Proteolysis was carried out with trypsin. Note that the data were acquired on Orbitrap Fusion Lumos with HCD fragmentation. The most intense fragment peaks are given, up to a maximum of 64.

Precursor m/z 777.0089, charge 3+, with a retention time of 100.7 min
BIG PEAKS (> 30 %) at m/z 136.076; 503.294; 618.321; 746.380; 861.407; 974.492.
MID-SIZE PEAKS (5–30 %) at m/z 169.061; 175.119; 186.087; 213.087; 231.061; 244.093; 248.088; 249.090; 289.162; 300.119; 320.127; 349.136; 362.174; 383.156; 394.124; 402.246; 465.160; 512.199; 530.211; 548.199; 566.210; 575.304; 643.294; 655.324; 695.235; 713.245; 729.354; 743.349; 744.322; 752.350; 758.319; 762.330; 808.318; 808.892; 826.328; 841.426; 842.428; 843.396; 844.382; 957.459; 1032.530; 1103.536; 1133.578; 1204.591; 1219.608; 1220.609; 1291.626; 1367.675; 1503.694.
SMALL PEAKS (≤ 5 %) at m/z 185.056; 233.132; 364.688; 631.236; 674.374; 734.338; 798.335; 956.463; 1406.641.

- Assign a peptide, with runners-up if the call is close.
  1) N[+0.9840]DYATM[+15.9949]LPDSTEIDQDTINR (0.99)

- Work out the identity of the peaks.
  136.076 Imm-Y | 175.119 y1 | 213.087 int PD | 231.061 b2 | 244.093 int DQ | 249.090 int TM[+15.9949] | 289.162 y2 | 300.119 int PDS | 320.127 int ATM[+15.9949] | 362.174 int TM[+15.9949]L | 364.688 y6-H2O²⁺ | 394.124 b3 | 402.246 y3 | 465.160 b4 | 503.294 y4 | 530.211 int PDSTE | 548.199 b5-H2O | 566.210 b5 | 618.321 y5 | 643.294 int PDSTEI | 695.235 b6-H2O | 713.245 b6 | 729.354 y6-NH3 | 743.349 y13-H2O²⁺ | 746.380 y6 | 752.350 y13²⁺ | 762.330 b7-CH4SO | 798.335 a7 | 808.318 b7-H2O | 808.892 y14²⁺ | 826.328 b7 | 843.396 y7-H2O | 844.382 y7-NH3 | 861.407 y7 | 957.459 y8-NH3 | 974.492 y8 | 1103.536 y9 | 1204.591 y10 | 1406.641 y12 | 1503.694 y13

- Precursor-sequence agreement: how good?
  The theoretical value, m/z 777.0094, yields a relative error of -0.6 ppm.

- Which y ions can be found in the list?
  y1, y2, y3, y4, y5, y6, y7, y8, y9, y10, y12, y13 and y14.

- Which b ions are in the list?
  b2, b3, b4, b5, b6 and b7.